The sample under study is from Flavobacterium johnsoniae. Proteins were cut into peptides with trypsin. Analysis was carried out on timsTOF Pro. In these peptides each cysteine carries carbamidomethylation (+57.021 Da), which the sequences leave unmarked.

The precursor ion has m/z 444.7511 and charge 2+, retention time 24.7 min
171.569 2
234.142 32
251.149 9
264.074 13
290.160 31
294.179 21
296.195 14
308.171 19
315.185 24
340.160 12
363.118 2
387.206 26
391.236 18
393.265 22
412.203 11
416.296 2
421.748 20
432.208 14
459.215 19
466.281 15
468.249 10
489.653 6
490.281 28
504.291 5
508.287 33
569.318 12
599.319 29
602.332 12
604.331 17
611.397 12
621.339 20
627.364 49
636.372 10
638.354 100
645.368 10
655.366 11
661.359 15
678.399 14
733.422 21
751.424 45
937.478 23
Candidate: HLGISFSK
Confidence in the match: 99%
Chemical formula: C41H65N11O11; Monoisotopic mass: 887.4865 Da; Backbone bonds with an ion: 6 of 7; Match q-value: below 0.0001; Protein: Predicted thiol-disulfide oxidoreductase YuxK, DCC family (SAMN05444388_11071, A0A1M5SNP4); Position in protein: 52-59; Taxon: Flavobacterium johnsoniae; Precursor neutral mass: 887.488 Da; Order not shown by the fragments: S7-K8
Labelled peaks:
171.569 2 unassigned
234.142 32 y(2)
251.149 9 b(2)
264.074 13 unassigned
290.160 31 b(3)-18
294.179 21 unassigned
296.195 14 unassigned
308.171 19 b(3)
315.185 24 unassigned
340.160 12 unassigned
363.118 2 unassigned
387.206 26 unassigned
391.236 18 unassigned
393.265 22 unassigned
412.203 11 unassigned
416.296 2 unassigned
421.748 20 unassigned
432.208 14 unassigned
459.215 19 unassigned
466.281 15 unassigned
468.249 10 y(4)
489.653 6 unassigned
490.281 28 b(5)-18
504.291 5 unassigned
508.287 33 b(5)
569.318 12 unassigned
599.319 29 unassigned
602.332 12 unassigned
604.331 17 unassigned
611.397 12 unassigned
621.339 20 unassigned
627.364 49 a(6)
636.372 10 unassigned
638.354 100 y(6)
645.368 10 unassigned
655.366 11 b(6)
661.359 15 unassigned
678.399 14 unassigned
733.422 21 y(7)-18
751.424 45 y(7)
937.478 23 unassigned